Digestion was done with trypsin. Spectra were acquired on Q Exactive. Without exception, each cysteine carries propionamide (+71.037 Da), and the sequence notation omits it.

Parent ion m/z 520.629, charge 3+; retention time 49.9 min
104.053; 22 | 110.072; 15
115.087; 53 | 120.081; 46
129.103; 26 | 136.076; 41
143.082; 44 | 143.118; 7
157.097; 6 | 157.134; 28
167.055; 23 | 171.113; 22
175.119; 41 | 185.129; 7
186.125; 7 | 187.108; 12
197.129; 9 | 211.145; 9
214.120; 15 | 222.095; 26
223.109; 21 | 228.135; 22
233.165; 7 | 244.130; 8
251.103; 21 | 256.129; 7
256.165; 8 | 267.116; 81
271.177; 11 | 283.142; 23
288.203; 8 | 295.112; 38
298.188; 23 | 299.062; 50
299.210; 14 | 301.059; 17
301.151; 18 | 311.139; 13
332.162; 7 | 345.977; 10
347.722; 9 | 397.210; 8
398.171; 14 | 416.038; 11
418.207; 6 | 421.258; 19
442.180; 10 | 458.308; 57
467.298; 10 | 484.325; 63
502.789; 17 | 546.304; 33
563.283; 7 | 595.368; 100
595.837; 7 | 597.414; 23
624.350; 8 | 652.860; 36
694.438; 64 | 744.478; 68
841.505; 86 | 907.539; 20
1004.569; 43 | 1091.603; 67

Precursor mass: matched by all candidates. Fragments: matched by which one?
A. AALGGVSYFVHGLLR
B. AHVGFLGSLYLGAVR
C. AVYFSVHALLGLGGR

Option A, AALGGVSYFVHGLLR. How many b and y ions does each candidate match? 18 for A, 1 for B and 2 for C.

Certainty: 0.99
Peaks accounted for:
110.072: immonium H
115.087: a2
120.081: immonium F
129.103: int(GV-CO)
136.076: immonium Y
143.082: b2
143.118: int(LG-CO)
157.097: int(GV)
157.134: int(AL-CO)
171.113: int(LG)
175.119: y1
185.129: int(AL)
187.108: int(VS)
214.120: int(GGV)
223.109: int(SY-CO)
228.135: int(LGG)
244.130: int(GVS)
251.103: int(SY)
256.165: b3
271.177: y2-NH3
283.142: int(YF-CO)
288.203: y2
298.188: y5^2
301.151: int(GGVS)
311.139: int(YF)
347.722: y6^2
398.171: int(SYF)
421.258: y7^2
458.308: y4
502.789: y8^2
546.304: y9^2
595.368: y5
595.837: y10^2
624.350: y11^2
652.860: y12^2
694.438: y6
841.505: y7
1004.569: y8
1091.603: y9